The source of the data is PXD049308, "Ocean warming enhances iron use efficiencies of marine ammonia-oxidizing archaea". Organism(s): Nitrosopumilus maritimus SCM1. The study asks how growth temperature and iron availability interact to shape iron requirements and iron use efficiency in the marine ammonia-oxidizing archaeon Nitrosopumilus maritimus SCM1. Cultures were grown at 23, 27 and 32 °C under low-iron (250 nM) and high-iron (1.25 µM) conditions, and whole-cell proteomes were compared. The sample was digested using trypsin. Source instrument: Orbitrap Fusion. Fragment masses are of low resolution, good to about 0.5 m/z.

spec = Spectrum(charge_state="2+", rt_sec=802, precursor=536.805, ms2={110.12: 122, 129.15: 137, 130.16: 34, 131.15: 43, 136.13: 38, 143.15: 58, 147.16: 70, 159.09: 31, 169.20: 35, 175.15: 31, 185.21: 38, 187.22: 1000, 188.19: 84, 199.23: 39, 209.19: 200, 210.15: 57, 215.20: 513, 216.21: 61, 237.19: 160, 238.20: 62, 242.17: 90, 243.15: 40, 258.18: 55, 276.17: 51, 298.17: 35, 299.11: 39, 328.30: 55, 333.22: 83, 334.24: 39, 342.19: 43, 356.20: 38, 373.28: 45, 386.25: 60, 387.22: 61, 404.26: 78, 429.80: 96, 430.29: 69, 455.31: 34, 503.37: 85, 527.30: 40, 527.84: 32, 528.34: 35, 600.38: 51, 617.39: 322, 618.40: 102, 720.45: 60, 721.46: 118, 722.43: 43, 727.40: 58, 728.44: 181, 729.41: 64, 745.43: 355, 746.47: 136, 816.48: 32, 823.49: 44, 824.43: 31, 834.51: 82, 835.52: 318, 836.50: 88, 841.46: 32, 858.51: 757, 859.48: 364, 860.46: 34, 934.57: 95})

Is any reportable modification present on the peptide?
Negative.

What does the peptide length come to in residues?
Its length is 9 residues.

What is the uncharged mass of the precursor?
That works out to 1071.595 Da: (m/z − 1.00728) × 2.

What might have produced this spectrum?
{"TLLQNVQEK": 0.99}

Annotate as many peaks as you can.
  187.22 a2
  858.51 y7
  215.20 b2
  859.48 y7 13C
  745.43 y6
  617.39 y5
  728.44 y6-NH3
  129.15 y1-H2O
  746.47 y6 13C
  618.40 y5 13C
  429.80 y7^2+
  503.37 y4
  404.26 y3
  147.16 y1
  729.41 y6-NH3 13C
  387.22 y3-NH3
  386.25 y3-H2O
  727.40 y6-H2O
  258.18 y2-H2O
  328.30 b3
  600.38 y5-NH3
  276.17 y2
  373.28 y6^2+
  527.84 prec-H2O^2+
  841.46 y7-NH3

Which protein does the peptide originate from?
Translation initiation factor 2 subunit alpha (Nmar_0077, A9A116), residues 105 to 113.